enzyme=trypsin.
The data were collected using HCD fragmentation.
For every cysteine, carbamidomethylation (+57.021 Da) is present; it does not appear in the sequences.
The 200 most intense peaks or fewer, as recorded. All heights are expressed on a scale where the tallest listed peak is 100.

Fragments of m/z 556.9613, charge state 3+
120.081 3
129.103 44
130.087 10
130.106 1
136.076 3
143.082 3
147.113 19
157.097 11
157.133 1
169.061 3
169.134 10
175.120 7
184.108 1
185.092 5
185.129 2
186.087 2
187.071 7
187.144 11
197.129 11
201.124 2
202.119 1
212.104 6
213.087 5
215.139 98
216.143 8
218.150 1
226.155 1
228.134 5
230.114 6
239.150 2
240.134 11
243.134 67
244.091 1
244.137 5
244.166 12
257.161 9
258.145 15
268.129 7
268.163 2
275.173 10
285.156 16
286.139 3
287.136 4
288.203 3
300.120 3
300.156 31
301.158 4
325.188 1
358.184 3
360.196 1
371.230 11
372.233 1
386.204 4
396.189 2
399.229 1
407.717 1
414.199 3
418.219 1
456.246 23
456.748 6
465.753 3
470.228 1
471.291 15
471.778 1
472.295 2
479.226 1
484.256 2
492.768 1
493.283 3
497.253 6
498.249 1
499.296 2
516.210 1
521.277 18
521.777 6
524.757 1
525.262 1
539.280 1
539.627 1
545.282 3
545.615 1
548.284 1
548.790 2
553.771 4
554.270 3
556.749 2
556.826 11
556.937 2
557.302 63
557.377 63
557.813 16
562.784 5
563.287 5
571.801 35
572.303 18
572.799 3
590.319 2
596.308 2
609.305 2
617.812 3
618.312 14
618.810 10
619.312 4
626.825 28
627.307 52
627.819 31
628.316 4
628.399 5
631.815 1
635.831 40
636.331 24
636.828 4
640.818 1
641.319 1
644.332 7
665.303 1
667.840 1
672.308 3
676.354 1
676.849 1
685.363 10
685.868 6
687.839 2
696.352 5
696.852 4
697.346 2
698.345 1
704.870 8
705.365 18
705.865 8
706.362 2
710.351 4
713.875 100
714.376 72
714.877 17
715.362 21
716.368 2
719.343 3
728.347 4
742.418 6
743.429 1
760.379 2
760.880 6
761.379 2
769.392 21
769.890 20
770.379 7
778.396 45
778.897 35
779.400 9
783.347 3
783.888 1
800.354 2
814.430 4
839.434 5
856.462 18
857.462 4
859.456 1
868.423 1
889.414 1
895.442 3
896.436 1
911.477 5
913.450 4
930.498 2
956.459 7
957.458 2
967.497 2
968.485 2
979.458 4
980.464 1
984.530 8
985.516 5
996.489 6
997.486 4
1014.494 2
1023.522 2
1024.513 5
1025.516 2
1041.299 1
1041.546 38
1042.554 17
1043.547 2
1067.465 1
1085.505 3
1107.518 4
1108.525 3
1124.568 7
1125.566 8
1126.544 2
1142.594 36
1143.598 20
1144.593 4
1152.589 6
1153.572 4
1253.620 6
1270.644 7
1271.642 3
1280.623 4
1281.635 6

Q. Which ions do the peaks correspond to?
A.
147.113	y1
275.173	y2
471.291	y4
742.418	y6
856.462	y7
984.530	y8
492.768	y8^2+
1041.546	y9
521.277	y9^2+
1142.594	y10
571.801	y10^2+
1270.644	y11
635.831	y11^2+
713.875	y13^2+
778.396	y14^2+
243.134	b2
300.156	b3
399.229	b4
129.103	y1-H2O
130.087	y1-NH3
257.161	y2-H2O
258.145	y2-NH3
839.434	y7-NH3
967.497	y8-NH3
484.256	y8-NH3^2+
1024.513	y9-NH3
1125.566	y10-NH3
563.287	y10-NH3^2+
1253.620	y11-NH3
626.825	y11-H2O^2+
676.354	y12-H2O^2+
676.849	y12-NH3^2+
704.870	y13-H2O^2+
705.365	y13-NH3^2+
769.392	y14-H2O^2+
215.139	a2
371.230	a4
157.097	GV internal
169.061	EG-H2O internal
169.134	PV-CO internal
186.087	GQ internal
187.071	EG internal
197.129	PV internal
202.119	QT-CO internal
212.104	QT-H2O internal
228.134	VQ internal
230.114	QT internal
268.129	EGV-H2O internal
285.156	GVQ internal
286.139	EGV internal
287.136	QTG internal
325.188	PVQ internal
386.204	GVQT internal
414.199	EGVQ internal
130.106	y1-H2O M+1
216.143	a2 M+1
244.137	b2 M+1
301.158	b3 M+1
372.233	a4 M+1
472.295	y4 M+1
521.777	y9^2+ M+1
572.303	y10^2+ M+1
572.799	y10^2+ M+2
636.331	y11^2+ M+1
636.828	y11^2+ M+2
705.865	y13-NH3^2+ M+1
706.362	y13-NH3^2+ M+2
714.376	y13^2+ M+1
714.877	y13^2+ M+2
769.890	y14-H2O^2+ M+1
778.897	y14^2+ M+1
779.400	y14^2+ M+2
857.462	y7 M+1
1025.516	y9-NH3 M+1
1042.554	y9 M+1
1143.598	y10 M+1
1144.593	y10 M+2
1271.642	y11 M+1

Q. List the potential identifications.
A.
  IEGVQTGQNDRPVQK (0.99)

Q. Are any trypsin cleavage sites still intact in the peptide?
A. None present.

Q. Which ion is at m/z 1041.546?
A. m/z 1041.546 is y9: the last 9 residues (GQNDRPVQK), charge 1+.

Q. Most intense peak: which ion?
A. m/z 713.875 is labelled y13^2+, which refers to the last 13 residues (GVQTGQNDRPVQK), charge 2+.

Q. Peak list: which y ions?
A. y1, y2, y4, y6, y7, y8, y9, y10, y11, y13 and y14.